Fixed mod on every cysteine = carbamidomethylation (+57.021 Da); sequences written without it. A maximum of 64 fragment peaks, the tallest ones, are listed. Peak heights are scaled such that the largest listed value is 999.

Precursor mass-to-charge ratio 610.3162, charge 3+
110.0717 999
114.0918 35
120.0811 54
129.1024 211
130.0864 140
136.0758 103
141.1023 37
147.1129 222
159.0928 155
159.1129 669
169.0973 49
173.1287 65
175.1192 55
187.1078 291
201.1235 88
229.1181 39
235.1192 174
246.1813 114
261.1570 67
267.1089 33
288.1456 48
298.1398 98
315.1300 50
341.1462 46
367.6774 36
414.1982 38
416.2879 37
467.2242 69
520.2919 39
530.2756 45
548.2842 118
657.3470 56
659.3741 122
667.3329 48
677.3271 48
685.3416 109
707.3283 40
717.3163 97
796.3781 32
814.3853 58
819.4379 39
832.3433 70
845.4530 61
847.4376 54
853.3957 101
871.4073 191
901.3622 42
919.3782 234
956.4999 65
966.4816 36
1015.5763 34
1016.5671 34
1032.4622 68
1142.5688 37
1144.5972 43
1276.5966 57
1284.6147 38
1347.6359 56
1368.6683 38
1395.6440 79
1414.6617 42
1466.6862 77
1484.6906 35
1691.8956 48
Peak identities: 147.1129 = y1 +K; 246.1813 = y2 +V; 173.1287 = y3^2+ +V; 416.2879 = y4 +A; 659.3741 = y7 +GGE; 845.4530 = y8 +W; 1144.5972 = y11 +EGL; 235.1192 = b2 +HP; 548.2842 = b5 +AEI; 685.3416 = b6 +H; 814.3853 = b7 +E; 871.4073 = b8 +G; 1284.6147 = b12; 707.3283 = b13^2+ +E; 1484.6906 = b14 +A; 129.1024 = y1-H2O; 130.0864 = y1-NH3; 288.1456 = b3-H2O; 530.2756 = b5-H2O; 667.3329 = b6-H2O; 796.3781 = b7-H2O; 853.3957 = b8-H2O; 966.4816 = b9-H2O; 1395.6440 = b13-H2O; 1466.6862 = b14-H2O; 520.2919 = a5; 657.3470 = a6; 141.1023 = internal-PA-CO; 169.0973 = internal-PA; 267.1089 = internal-HE; 298.1398 = internal-PAE; 315.1300 = internal-GGEA; 677.3271 = internal-PAEIHE; 110.0717 = H immonium; 159.0928 = W immonium
Call: HPAEIHEGLWGGEAVVK (confidence 0.99)
Monoisotopic mass: 1827.9268 Da; Mass error: -0.0 ppm; Share of listed intensity explained: 59%; Bond coverage: 12 of 16; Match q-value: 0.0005; Protein's organism: Spodoptera frugiperda; Neutral mass: 1827.927 Da; Stretches of unproven order: H1-P2, A3-I5

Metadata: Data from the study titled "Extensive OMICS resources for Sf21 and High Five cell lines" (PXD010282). Species listed for the study: Spodoptera frugiperda and Trichoplusia ni. The sample: strain: Sf21; material: cells; extract: tryptic peptides, high pH reversed-phase prefractionated; method: MaxQuant Andromeda peak list, HCD FTMS. The proteins were cleaved with trypsin. The peak lists were processed by MaxQuant, which moves fragments of known charge to their 1+ m/z.